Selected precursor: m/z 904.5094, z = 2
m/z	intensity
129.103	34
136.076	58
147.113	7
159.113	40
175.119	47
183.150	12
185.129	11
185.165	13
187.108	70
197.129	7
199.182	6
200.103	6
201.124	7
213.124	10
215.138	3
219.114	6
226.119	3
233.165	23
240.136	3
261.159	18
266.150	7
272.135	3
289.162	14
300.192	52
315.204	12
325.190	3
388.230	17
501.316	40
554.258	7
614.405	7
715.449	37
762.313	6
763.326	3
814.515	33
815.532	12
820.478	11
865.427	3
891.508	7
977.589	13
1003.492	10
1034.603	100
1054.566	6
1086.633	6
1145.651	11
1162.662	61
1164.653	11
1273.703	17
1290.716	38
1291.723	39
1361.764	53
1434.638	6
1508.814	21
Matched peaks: y1 +R at 175.119, y2 +N at 289.162, y3 +V at 388.230, y4 +L at 501.316, y5 +I at 614.405, y6 +T at 715.449, y7 +V at 814.515, y8 +Y at 977.589, y9 +G at 1034.603, y10 +Q at 1162.662, y11 +Q at 1290.716, y12 +A at 1361.764, y13 +F at 1508.814, b2 +SV at 187.108, b3 +L at 300.192, y2-NH3 at 272.135, y11-NH3 at 1273.703, a2 at 159.113, TI-H2O internal at 197.129, AQ internal at 200.103, VT internal at 201.124, TI internal at 215.138, FA internal at 219.114, LF-CO internal at 233.165, LF internal at 261.159, Y immonium at 136.076, y11 13C at 1291.723
Sequence: SVLFAQQGYVTILVNR
Posterior probability: 99%
Not ruled out: none
Calculated monoisotopic mass: 1806.9992 Da
Mass error: +2.8 ppm
Share of listed intensity explained: 79%
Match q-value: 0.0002
Measured neutral mass: 1807.004 Da

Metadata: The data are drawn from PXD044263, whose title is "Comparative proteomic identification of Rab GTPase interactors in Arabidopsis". Species of origin: Arabidopsis thaliana. Experimental condition: strain: Col-0; material: roots; treatment: naphthyl acetic acid; dose: 5 µM; time: 3 days after treatment (17 days growth); medium: 0.3x Murashige and Skoog, 1% sucrose, liquid; extract: anti-GFP co-immunoprecipitation of crosslinked microsomes. The digestion used trypsin. Instrument: Q Exactive.